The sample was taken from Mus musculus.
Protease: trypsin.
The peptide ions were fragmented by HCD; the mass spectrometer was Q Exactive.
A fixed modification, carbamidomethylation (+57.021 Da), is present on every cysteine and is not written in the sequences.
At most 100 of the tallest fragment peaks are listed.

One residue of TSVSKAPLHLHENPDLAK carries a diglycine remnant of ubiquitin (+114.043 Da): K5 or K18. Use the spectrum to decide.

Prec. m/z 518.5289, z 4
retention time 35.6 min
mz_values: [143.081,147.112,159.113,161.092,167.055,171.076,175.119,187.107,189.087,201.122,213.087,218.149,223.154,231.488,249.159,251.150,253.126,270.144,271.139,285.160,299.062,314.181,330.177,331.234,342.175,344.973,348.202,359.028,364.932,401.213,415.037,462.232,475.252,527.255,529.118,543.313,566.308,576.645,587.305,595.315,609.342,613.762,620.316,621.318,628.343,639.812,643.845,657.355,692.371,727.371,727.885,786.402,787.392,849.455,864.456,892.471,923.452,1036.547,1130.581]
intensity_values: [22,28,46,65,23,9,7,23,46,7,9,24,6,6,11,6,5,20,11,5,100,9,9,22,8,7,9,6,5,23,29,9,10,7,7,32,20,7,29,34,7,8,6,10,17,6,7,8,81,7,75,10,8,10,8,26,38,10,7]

The modified site is K5, giving TSVSK[GG]APLHLHENPDLAK. ion(s): y12++ at 692.371, y13++ at 727.885 and y8 at 923.452 | fits: K5 | does not fit: K18.

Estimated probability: 0.99
Ions assigned:
147.112 → y1
159.113 → internal SV-CO
161.092 → a2
171.076 → b2-H2O
187.107 → internal SV
189.087 → b2
201.122 → y2-NH3
213.087 → internal PD
218.149 → y2
223.154 → internal LH-CO
251.150 → internal LH
270.144 → b3-H2O
314.181 → internal K[GG]A
330.177 → internal SK[GG]
331.234 → y3
348.202 → internal PLH
401.213 → internal SK[GG]A
462.232 → y8++
543.313 → y5
566.308 → y14+++
587.305 → y10++
595.315 → y15+++
628.343 → y16+++
643.845 → y11++
657.355 → y6
692.371 → y12++
727.885 → y13++
786.402 → y7
892.471 → y15++
923.452 → y8
1036.547 → y9